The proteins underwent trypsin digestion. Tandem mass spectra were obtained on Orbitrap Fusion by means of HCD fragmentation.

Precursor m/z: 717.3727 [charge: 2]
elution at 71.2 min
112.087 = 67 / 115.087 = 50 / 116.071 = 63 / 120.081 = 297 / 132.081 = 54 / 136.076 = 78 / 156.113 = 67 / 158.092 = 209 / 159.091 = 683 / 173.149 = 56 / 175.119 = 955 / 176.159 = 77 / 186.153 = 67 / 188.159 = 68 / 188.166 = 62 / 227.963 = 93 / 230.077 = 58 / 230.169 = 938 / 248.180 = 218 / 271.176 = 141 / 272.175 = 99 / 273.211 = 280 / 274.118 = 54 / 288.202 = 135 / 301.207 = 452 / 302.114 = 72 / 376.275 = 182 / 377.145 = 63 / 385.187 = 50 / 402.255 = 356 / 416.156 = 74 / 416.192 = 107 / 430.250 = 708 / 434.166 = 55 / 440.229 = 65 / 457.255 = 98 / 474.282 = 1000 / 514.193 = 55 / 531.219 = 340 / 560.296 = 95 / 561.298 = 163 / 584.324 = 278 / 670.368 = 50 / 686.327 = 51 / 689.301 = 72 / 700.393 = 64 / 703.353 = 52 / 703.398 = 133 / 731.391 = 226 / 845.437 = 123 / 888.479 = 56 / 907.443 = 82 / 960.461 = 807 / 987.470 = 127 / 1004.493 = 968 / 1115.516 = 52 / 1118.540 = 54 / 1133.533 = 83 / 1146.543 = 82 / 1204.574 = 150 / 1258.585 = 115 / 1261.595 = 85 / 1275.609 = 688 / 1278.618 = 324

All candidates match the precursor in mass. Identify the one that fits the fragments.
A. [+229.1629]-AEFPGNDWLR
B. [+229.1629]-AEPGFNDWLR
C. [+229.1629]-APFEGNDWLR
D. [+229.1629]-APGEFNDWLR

It's B: [+229.1629]-AEPGFNDWLR. Matched b and y ions stand at 12 for A, 14 for B, 10 for C and 11 for D.

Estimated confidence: 99%
Annotated peaks: R-NH3 immonium at 112.09, F immonium at 120.08, y1-NH3 at 158.09, W immonium at 159.09, y1 at 175.12, int(ND) at 230.08, intact tag at 230.17, y2-NH3 at 271.18, a1 at 273.21, int(DW-CO) at 274.12, y2 at 288.20, b1 at 301.21, int(DW) at 302.11, int(FND) at 377.15, a2 at 402.26, int(NDW) at 416.16, int(PGFN) at 416.19, b2 at 430.25, int(GFND) at 434.17, y3-NH3 at 457.26, y3 at 474.28, int(PGFND) at 531.22, b4 at 584.32, y5-NH3 at 686.33, y5 at 703.35, a5 at 703.40, b5 at 731.39, b6 at 845.44, y7 at 907.44, b7 at 960.46, y8-NH3 at 987.47, y8 at 1004.49, y9-H2O at 1115.52, a8 at 1118.54, y9 at 1133.53, b8 at 1146.54